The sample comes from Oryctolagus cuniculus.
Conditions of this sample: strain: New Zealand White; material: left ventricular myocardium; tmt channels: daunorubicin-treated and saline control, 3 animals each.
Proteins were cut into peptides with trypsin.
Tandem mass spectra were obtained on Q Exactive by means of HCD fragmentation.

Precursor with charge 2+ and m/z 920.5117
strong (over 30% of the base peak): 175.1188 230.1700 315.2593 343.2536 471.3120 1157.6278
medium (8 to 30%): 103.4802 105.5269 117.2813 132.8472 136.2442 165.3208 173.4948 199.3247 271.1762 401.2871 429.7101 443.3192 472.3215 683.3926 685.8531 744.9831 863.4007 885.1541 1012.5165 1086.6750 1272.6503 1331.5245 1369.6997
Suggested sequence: (tmt)-IQPN(deam)GGTNINEALLR (0.99)
Calculated mass: 1839.0053 Da | Intensity explained: 79% | Bonds covered: 8 of 14 | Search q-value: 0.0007 | Neutral mass: 1839.009 Da
Ion assignments: y1+ +R 175.1188 | y3+ +LL 401.2871 | y4+ +A 472.3215 | y11+ 1157.6278 | y12+ +N(deam) 1272.6503 | y13+ +P 1369.6997 | b1+ +(tmt)-I 343.2536 | b2+ +Q 471.3120 | b4+ +PN(deam) 683.3926 | b8+ 1012.5165 | y2-NH3+ 271.1762 | a1+ 315.2593 | a2+ 443.3192 | intact tag 230.1700